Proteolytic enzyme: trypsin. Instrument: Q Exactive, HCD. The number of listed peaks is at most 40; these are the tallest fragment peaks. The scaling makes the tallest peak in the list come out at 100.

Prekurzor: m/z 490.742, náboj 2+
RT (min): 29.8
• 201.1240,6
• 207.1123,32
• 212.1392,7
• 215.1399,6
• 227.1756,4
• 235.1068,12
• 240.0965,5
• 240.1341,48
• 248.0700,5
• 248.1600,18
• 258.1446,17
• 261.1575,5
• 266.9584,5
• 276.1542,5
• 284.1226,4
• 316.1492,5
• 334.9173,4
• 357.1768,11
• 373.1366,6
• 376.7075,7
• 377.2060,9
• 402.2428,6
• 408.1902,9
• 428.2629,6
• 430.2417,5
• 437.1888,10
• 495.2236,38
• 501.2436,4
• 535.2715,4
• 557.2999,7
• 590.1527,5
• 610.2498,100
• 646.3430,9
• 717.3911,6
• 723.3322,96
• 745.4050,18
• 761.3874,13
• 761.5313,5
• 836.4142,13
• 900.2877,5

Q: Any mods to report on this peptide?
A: Yes, this peptide has carbamidomethylation on C7.

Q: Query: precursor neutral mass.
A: Subtract 1.00728 from the m/z and multiply the result by 2: 979.469 Da.

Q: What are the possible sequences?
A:
  GSLLDSC[Carbamidomethyl]TK (0.99)

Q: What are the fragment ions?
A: [(248.1600, "y2"), (408.1902, "y3"), (495.2236, "y4"), (610.2498, "y5"), (723.3322, "y6"), (836.4142, "y7"), (258.1446, "b3"), (240.1341, "b3-H2O"), (201.1240, "internal SL"), (227.1756, "internal LL"), (248.0700, "internal SC[Carbamidomethyl]"), (316.1492, "internal LDS")]

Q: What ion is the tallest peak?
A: mz=610.2498; ion=y5; description=the last 5 residues (DSCTK), charge 1+